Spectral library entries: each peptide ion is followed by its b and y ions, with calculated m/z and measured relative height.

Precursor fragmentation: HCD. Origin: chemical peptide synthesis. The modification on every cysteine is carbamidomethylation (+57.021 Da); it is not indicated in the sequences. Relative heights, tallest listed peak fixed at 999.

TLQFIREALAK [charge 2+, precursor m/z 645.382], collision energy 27
147.113	999	y1
218.150	666	y2
538.317	666	y9(2+)
947.567	666	y8
959.531	333	b8
1072.615	999	b9
1075.626	666	y9
1143.652	999	b10

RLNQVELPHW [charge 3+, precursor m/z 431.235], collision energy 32
192.621	40	b3(2+)
205.097	110	y1
220.108	40	y3(2+)
270.192	180	b2
342.156	360	y2
384.235	500	b3
439.209	649	y3
512.294	999	b4
552.293	80	y4
611.362	90	b5
681.336	200	y5
740.405	70	b6

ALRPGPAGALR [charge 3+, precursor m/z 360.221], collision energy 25
171.118	10	b3(2+)
175.119	100	y1
180.124	10	y3(2+)
185.128	30	b2
208.634	10	y4(2+)
248.156	40	b5(2+)
288.203	100	y2
292.679	130	y6(2+)
296.682	190	b6(2+)
332.200	80	b7(2+)
341.230	110	b3
359.240	70	y3
360.711	30	b8(2+)
369.716	60	y8(2+)
416.262	819	y4
438.282	10	b4
447.767	599	y9(2+)
487.299	470	y5
495.304	999	b5
504.309	440	y10(2+)
584.352	30	y6
641.373	30	y7
663.394	20	b7
720.415	30	b8
738.426	30	y8

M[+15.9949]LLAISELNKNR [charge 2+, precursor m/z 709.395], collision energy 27
175.119	70	y1
261.127	549	b2
289.162	80	y2
374.211	699	b3
417.257	80	y3
430.733	10	y7(2+)
445.248	480	b4
487.275	40	y8(2+)
522.793	110	y9(2+)
531.300	110	y4
558.332	140	b5
579.336	350	y10(2+)
635.878	40	y11(2+)
644.384	140	y5
773.426	150	y6
860.458	999	y7
973.543	599	y8
1044.580	869	y9
1129.629	10	b10
1157.664	410	y10
1243.672	10	b11
1270.748	30	y11

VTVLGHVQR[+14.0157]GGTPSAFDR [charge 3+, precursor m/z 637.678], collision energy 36
175.119	360	y1
201.123	290	b2
300.192	20	b3
346.672	40	y6(2+)
437.214	10	y3
508.251	10	y4
539.275	20	y10(2+)
595.283	50	y5
603.305	150	y11(2+)
607.356	20	b6
652.839	260	y12(2+)
692.336	160	y6
721.368	250	y13(2+)
749.879	999	y14(2+)
806.421	829	y15(2+)
850.405	20	y8
855.955	450	y16(2+)
906.479	210	y17(2+)
907.427	130	y9

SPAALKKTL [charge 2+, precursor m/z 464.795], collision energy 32
132.102	100	y1
185.092	500	b2
233.150	210	y2
256.129	370	b3
301.715	20	y5(2+)
327.166	220	b4
337.234	50	y6(2+)
348.724	30	b7(2+)
361.245	240	y3
372.753	140	y7(2+)
399.248	190	b8(2+)
421.279	999	y8(2+)
440.250	110	b5
489.340	250	y4
568.345	40	b6
602.424	210	y5
673.461	310	y6
696.440	100	b7
744.498	400	y7
797.488	40	b8
841.551	30	y8

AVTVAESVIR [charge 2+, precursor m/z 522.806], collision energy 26
171.113	529	b2
175.119	60	y1
272.160	410	b3
288.203	50	y2
337.695	10	y6(2+)
371.229	80	b4
387.229	30	y7(2+)
387.271	40	y3
437.753	270	y8(2+)
442.266	40	b5
474.303	170	y4
487.287	20	y9(2+)
603.346	290	y5
674.383	999	y6
773.452	280	y7
874.499	599	y8

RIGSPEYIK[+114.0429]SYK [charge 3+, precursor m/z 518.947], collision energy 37
147.113	120	y1
199.108	30	y3(2+)
256.153	20	b5(2+)
270.192	10	b2
310.176	110	y2
320.674	10	b6(2+)
327.214	50	b3
376.719	10	y5(2+)
397.208	270	y3
414.246	859	b4
511.299	10	b5
639.346	519	y4
640.341	999	b6
752.430	220	y5
803.405	250	b7
915.493	160	y6
916.489	120	b8
1044.536	30	y7

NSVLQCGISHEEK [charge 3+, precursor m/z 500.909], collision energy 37
147.113	210	y1
202.082	420	b2
271.632	10	y4(2+)
276.155	230	y2
301.151	280	b3
315.148	90	y5(2+)
371.690	20	y6(2+)
400.201	50	y7(2+)
405.198	210	y3
414.235	20	b4
480.216	220	y8(2+)
542.257	420	y4
544.245	100	y9(2+)
600.788	150	y10(2+)
629.289	999	y5
650.322	20	y11(2+)
742.373	170	y6
799.394	619	y7
959.425	879	y8
1087.484	80	y9
1200.568	50	y10

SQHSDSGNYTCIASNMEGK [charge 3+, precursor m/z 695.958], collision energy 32
147.113	110	y1
204.134	230	y2
216.098	60	b2
333.177	160	y3
353.157	80	b3
407.160	60	b8(2+)
440.189	70	b4
464.217	130	y4
488.691	140	b9(2+)
539.215	100	b10(2+)
555.216	90	b5
578.260	150	y5
619.231	40	b11(2+)
642.248	70	b6
665.292	500	y6
699.269	80	b7
736.329	999	y7
813.312	559	b8
849.413	519	y8
976.375	220	b9
1009.444	340	y9
1077.423	70	b10
1110.492	110	y10
1237.454	70	b11

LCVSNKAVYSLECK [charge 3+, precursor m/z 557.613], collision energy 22
274.122	330	b2
307.143	60	y2
318.655	20	y5(2+)
351.684	10	b6(2+)
373.190	70	b3
387.202	100	b7(2+)
400.186	120	y6(2+)
436.186	50	y3
436.737	100	b8(2+)
449.721	20	y7(2+)
460.222	10	b4
518.268	50	b9(2+)
549.270	90	y4
561.784	30	b10(2+)
606.308	30	y10(2+)
636.302	220	y5
649.824	300	y11(2+)
699.358	999	y12(2+)
702.360	20	b6
773.397	100	b7
779.374	280	y13(2+)
799.365	270	y6
872.466	100	b8
898.434	50	y7
969.471	30	y8
1035.529	10	b9